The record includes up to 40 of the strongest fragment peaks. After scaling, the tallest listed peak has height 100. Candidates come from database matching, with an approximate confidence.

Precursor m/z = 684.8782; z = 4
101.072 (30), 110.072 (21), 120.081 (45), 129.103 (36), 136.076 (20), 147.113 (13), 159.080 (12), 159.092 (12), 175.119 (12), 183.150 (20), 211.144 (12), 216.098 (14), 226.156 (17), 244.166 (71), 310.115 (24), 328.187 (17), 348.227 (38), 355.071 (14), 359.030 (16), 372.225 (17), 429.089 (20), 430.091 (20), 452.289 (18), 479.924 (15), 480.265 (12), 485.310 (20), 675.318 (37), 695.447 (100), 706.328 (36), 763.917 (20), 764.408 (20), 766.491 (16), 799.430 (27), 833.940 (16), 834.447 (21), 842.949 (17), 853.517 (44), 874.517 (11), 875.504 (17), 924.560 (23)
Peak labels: 147.113: y1 | 244.166: y2 | 372.225: y4 | 485.310: y5 | 695.447: y7 | 348.227: y7++ | 766.491: y8 | 853.517: y9 | 924.560: y10 | 310.115: b3 | 706.328: b6 | 763.917: b14++ | 799.430: b15++ | 842.949: b16++ | 129.103: y1-H2O | 226.156: y2-H2O | 833.940: b16-H2O++ | 183.150: int(IP-CO) | 211.144: int(IP) | 216.098: int(SQ) | 452.289: int(PILGA) | 101.072: imm Q | 110.072: imm H | 159.092: imm W | 834.447: b16-H2O++ isotope
ID: GDHPWIPKPVQISAASQASAPILGAPK (99%)
Modifications: none
Calculated mass: 2735.4759 Da
Explained intensity: 70%
Stretches of unproven order: G1-H3, P4-I6, P7-A14, P21-I22, G24-A25

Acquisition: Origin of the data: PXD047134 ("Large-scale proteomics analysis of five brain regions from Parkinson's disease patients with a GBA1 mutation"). Material from Homo sapiens was analysed. The sample: material: brain tissue; clinical group: idiopathic Parkinson's disease. Peptides were produced with trypsin as the protease. Fragmentation: HCD; instrument: Q Exactive HF.